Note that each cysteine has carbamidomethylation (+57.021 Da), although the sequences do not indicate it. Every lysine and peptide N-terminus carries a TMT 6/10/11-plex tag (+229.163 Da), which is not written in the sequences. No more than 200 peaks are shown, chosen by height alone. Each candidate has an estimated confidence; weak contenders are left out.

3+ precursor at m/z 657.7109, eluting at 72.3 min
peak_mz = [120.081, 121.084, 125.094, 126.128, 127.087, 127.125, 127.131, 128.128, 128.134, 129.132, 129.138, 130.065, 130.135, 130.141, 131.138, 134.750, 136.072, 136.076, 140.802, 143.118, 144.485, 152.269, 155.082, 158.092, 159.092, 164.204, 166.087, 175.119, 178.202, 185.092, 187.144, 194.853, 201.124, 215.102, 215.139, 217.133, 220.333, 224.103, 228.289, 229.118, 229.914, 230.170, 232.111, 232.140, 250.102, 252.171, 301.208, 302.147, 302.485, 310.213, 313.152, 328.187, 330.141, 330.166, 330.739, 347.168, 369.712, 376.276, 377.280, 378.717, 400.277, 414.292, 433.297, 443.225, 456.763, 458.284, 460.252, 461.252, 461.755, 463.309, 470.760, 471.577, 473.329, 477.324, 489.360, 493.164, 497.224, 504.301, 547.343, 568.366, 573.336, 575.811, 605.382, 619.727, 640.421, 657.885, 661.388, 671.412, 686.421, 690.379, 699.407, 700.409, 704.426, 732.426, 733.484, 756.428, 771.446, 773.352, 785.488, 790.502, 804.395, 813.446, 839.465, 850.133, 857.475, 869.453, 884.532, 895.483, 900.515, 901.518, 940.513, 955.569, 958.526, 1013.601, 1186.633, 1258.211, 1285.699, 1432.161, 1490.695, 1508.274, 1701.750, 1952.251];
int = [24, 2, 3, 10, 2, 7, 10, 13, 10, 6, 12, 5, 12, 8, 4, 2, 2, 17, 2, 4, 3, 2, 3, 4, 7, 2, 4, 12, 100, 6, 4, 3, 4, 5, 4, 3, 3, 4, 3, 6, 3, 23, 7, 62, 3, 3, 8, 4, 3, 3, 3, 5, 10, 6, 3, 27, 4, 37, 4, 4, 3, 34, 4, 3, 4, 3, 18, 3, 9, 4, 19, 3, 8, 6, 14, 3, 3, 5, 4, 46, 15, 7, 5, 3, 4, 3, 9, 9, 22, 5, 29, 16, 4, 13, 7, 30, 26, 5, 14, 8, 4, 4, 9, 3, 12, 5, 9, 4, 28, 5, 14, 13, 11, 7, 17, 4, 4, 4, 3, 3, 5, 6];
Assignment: ALPGMGTTIDVILIN[+0.9840]GR (prob. 0.99)
Molecular formula: C84[13C]4H152N21[15N]O26S | Error: +1.8 ppm | Backbone bonds with an ion: 15 of 16 | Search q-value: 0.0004 | Source protein: Eukaryotic translation initiation factor 5B (Eif5b, Q05D44)
Fragment assignments: {"126.128": "reporter", "127.087": "int. PG-28", "127.125": "reporter", "127.131": "reporter", "128.128": "reporter", "128.134": "reporter", "129.132": "reporter", "129.138": "reporter", "130.135": "reporter", "130.141": "reporter", "131.138": "reporter", "155.082": "int. PG", "158.092": "y1-17", "175.119": "y1", "187.144": "int. TI-28", "201.124": "int. ID-28", "215.102": "int. DV", "215.139": "int. TI", "229.118": "int. ID", "230.170": "intact tag", "232.140": "y2", "301.208": "b1", "328.187": "int. IDV", "330.141": "y3-17", "330.166": "int. TID", "347.168": "y3", "414.292": "b2", "443.225": "y4-17", "460.252": "y4", "461.252": "y4 iso1", "568.366": "b4", "573.336": "y5", "671.412": "a5", "686.421": "y6", "699.407": "b5", "700.409": "b5 iso1", "756.428": "b6", "785.488": "y7", "839.465": "b7-18", "857.475": "b7", "900.515": "y8", "901.518": "y8 iso1", "940.513": "b8-18", "958.526": "b8", "1013.601": "y9", "1186.633": "b10", "1285.699": "b11"}

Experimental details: The material is from Mus musculus. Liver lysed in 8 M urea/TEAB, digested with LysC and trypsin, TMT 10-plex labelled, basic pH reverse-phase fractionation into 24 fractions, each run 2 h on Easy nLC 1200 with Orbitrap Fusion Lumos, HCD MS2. Sample conditions: run type: fraction series; material: liver; genotype: Hlcs floxed; time: 24 h fasted; tmt mix: eGFP-injected control and iCre-injected Hlcs liver knockout; fraction: 9. The peptides result from digestion with trypsin. Acquisition details: instrument Orbitrap Fusion Lumos, fragmentation HCD.